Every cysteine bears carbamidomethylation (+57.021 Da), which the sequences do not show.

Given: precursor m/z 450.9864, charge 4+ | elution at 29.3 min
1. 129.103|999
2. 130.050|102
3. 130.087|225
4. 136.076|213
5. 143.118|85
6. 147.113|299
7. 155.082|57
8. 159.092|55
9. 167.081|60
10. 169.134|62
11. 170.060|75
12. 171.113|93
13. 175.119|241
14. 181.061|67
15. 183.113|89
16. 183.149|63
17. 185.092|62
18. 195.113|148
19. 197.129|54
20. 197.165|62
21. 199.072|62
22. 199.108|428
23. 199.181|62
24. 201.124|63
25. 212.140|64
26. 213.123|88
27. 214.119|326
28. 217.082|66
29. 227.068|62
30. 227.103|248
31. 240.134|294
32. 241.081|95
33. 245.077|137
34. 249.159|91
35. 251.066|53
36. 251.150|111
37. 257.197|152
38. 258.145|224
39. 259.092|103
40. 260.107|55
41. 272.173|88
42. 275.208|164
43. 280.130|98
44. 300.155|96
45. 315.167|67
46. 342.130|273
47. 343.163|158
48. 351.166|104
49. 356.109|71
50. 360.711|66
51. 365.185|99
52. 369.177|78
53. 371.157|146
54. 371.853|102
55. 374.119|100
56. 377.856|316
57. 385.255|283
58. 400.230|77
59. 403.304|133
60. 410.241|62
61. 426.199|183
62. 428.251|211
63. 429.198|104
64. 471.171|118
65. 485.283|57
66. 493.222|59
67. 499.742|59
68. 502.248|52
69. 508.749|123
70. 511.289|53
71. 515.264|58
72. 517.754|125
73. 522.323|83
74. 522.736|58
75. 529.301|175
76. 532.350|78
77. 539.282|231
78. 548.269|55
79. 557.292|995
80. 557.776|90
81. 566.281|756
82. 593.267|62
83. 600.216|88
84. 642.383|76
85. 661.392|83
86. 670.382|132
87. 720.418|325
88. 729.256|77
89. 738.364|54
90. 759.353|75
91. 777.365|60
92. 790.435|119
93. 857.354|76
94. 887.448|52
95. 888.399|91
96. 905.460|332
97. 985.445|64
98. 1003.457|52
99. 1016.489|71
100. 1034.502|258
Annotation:
147.113	y1
275.208	y2
403.304	y3
532.350	y4
661.392	y5
790.435	y6
905.460	y7
1034.502	y8
517.754	y8++
566.281	y9++
377.856	y9+++
515.264	y13+++
258.145	b2
315.167	b3
428.251	b4
557.292	b5
670.382	b6
129.103	y1-H2O
130.087	y1-NH3
257.197	y2-H2O
887.448	y7-H2O
1016.489	y8-H2O
508.749	y8-H2O++
240.134	b2-H2O
410.241	b4-H2O
539.282	b5-H2O
529.301	a5
642.383	a6
300.155	internal EGL
342.130	internal PED
356.109	internal EDE-H2O
374.119	internal EDE
429.198	internal EGLE
471.171	internal PEDE
600.216	internal PEDEE
729.256	internal PEDEEE
Best hit: KEGLELPEDEEEKKK
P(correct): 99%
Molecular formula: C77H129N19O30; Theoretical neutral mass: 1799.9153 Da; Mass error: +0.7 ppm; Explained intensity: 54%; Bond coverage: 13 of 14; Measured neutral mass: 1799.916 Da

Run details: Organism(s): Homo sapiens. The peptide ions were fragmented by HCD.